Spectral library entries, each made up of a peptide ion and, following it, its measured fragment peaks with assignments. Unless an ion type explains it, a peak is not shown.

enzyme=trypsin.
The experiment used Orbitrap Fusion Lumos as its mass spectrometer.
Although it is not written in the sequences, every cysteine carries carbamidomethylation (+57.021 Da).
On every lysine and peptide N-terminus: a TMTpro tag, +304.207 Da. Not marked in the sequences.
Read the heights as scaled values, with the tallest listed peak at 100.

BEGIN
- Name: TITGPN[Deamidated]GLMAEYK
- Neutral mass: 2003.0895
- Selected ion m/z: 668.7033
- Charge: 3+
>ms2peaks
(614.383 100) y2
(946.515 97) b7
(451.320 86) y1
(677.415 85) b4
(620.393 63) b3
(519.346 57) b2
(814.462 55) y4
(743.425 47) y3
(1059.599 36) b8
(406.262 30) b1
(270.108 29) int(GPN[Deamidated])
(945.505 24) y5
(659.404 16) b4-H2O
(136.076 15) imm(Y)
(602.383 14) b3-H2O
(889.492 13) b6
(918.519 12) a7
(327.130 11) int(GPN[Deamidated]G)
(305.214 10) intact tag
(725.414 10) y3-H2O
(1031.604 9) a8
(501.336 7) b2-H2O
(203.085 7) int(MA)
(201.087 7) int(AE)
(332.127 6) int(MAE)
(383.192 6) int(PN[Deamidated]GL)
(491.351 6) a2
(1041.591 6) b8-H2O
(213.087 5) int(PN[Deamidated])
(1190.642 4) b9
(1058.595 4) y6
(928.502 3) b7-H2O
END
Match confidence: very high, 99%

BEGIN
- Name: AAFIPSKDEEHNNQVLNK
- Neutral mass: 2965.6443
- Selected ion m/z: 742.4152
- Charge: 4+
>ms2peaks
(678.446 100) y3
(565.363 67) y2
(594.357 56) b3
(848.973 51) b10^2
(730.719 47) b14^3
(707.441 47) b4
(688.033 35) b13^3
(451.320 35) y1
(777.514 34) y4
(650.019 25) b12^3
(721.721 24) y13^3
(784.452 21) b9^2
(719.932 19) b8^2
(447.288 19) b2
(612.004 18) b11^3
(110.071 14) imm(H)
(305.214 13) intact tag
(376.251 13) b1
(918.006 11) b11^2+i
(990.505 10) int(PSKDEE)
(1130.602 9) y14^2
(917.503 9) b11^2
(1019.619 7) y6
(905.569 7) y5
(1122.099 6) y14-NH3^2
(861.465 6) int(PSKDE)
(1133.659 5) y7
(548.336 5) y2-NH3
(357.151 5) int(NNQ)
(888.551 5) y5-NH3
(494.209 4) int(HNNQ)
(456.220 3) int(NNQV)
END
Match confidence: very high, 99%

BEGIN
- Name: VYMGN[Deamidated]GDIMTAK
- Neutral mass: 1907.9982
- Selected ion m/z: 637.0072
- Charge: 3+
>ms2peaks
(1042.481 100) b7
(451.319 90) y1
(522.356 84) y2
(623.404 69) y3
(567.345 50) b2
(698.385 49) b3
(404.282 43) b1
(754.445 30) y4
(345.103 29) int(GN[Deamidated]GD)
(136.075 22) imm(Y)
(288.082 17) int(N[Deamidated]GD)
(1155.566 11) b8
(870.432 11) b5
(305.214 11) intact tag
(376.287 9) a1
(736.433 9) y4-H2O
(927.459 6) b6
(368.719 5) y4-H2O^2
(233.095 5) int(MT)
(215.084 4) int(MT-H2O)
(1024.470 3) b7-H2O
(1127.565 3) a8
(312.205 3) y3^2
(867.528 2) y5
END
Match confidence: very high, 99%

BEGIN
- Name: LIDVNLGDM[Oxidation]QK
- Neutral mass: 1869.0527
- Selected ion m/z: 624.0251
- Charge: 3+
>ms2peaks
(646.408 100) b3
(451.319 75) y1
(859.520 64) b5
(745.476 39) b4
(579.378 31) y2
(418.298 31) b1
(562.351 22) y2-NH3
(531.382 20) b2
(305.213 15) intact tag
(834.462 13) y5-CH4SO
(363.711 12) y3^2
(898.458 10) y5
(726.413 9) y3
(662.412 8) y3-CH4SO
(777.441 8) y4-CH4SO
(972.606 8) b6
(831.522 7) a5
(390.304 6) a1
(320.091 6) int(GDM[Oxidation])
(331.712 6) y3-CH4SO^2
(561.366 6) y2-H2O
(506.278 5) y6^2
(1144.657 5) b8
(841.433 4) y4
(717.480 4) a4
(474.280 4) y6-CH4SO^2
(1127.621 3) b8-NH3
END
Match confidence: very high, 99%